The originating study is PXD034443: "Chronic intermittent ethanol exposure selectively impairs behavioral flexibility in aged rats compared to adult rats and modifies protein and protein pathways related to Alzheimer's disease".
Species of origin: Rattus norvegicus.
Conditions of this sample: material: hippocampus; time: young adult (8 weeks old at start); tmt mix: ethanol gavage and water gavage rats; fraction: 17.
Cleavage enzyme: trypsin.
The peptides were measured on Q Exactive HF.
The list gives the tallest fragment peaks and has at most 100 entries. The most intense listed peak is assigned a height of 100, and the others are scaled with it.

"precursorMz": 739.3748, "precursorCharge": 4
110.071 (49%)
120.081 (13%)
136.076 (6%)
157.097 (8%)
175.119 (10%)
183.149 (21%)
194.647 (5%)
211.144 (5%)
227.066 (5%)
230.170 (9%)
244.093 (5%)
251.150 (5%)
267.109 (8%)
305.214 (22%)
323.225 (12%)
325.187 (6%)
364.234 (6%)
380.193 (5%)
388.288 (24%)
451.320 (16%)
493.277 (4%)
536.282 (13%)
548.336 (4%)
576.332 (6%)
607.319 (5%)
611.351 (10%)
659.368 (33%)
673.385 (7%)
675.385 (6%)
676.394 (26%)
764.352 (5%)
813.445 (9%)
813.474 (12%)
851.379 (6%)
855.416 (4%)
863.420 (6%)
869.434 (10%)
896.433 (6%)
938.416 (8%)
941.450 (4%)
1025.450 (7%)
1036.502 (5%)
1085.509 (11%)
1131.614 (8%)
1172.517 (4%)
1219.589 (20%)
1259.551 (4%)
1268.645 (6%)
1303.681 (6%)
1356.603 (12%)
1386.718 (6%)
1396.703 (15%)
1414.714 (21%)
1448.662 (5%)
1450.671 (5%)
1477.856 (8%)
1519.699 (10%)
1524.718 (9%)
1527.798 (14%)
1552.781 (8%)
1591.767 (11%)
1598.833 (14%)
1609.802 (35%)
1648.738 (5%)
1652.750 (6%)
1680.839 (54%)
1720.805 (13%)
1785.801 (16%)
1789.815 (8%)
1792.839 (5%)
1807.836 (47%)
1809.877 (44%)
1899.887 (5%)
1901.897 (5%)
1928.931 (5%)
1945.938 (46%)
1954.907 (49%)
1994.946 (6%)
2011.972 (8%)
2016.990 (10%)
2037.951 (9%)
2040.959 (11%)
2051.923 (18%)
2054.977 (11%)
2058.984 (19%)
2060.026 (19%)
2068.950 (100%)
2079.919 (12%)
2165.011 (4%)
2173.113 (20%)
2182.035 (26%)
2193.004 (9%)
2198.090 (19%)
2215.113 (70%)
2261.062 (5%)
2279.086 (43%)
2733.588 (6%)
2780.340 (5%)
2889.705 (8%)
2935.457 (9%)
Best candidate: QDK(tmtpro)PINFSEDTRPSPC(cam)YQLAQR (confidence 70%)
Interpreted peaks:
120.081	immonium F
136.076	immonium Y
175.119	y(1)
227.066	b(2)-17
244.093	b(2)
305.214	whole tag
325.187	internal-PIN
659.368	b(3)-17
676.394	b(3)
1219.589	y(10)
1591.767	y(13)
1720.805	y(14)
1789.815	y(15)-18
1807.836	y(15)
1954.907	y(16)
2051.923	y(17)-17
2068.950	y(17)
2165.011	y(18)-17
2182.035	y(18)
2261.062	y(19)-18
2279.086	y(19)
2780.340	b(21)